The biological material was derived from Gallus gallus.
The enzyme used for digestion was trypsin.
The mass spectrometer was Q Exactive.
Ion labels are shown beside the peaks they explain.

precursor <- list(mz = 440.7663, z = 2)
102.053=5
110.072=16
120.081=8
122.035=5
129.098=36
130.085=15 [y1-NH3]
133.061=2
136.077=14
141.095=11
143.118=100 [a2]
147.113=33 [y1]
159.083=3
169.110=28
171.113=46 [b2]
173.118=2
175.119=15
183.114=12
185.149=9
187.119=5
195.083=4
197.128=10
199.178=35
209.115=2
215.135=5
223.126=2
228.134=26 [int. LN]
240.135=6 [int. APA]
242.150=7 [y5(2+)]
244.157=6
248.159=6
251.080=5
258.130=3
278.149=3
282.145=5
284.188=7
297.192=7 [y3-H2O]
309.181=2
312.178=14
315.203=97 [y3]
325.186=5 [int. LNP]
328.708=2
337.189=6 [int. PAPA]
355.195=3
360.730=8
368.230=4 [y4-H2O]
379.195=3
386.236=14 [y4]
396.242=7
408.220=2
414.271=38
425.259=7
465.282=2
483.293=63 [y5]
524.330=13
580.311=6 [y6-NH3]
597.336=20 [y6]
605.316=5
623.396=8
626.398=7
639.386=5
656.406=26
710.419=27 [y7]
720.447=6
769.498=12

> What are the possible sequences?
AVLNPAPAK
Probability correct: 99%
Competing matches: none close

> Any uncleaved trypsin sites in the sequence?
Zero missed sites.

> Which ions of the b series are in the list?
b2.

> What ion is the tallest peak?
The peak at m/z 143.118 comes from a2, that is, the first 2 residues (AV), charge 1+, minus CO.

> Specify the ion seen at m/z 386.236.
Peak m/z 386.236 -> y4: the last 4 residues (APAK), charge 1+.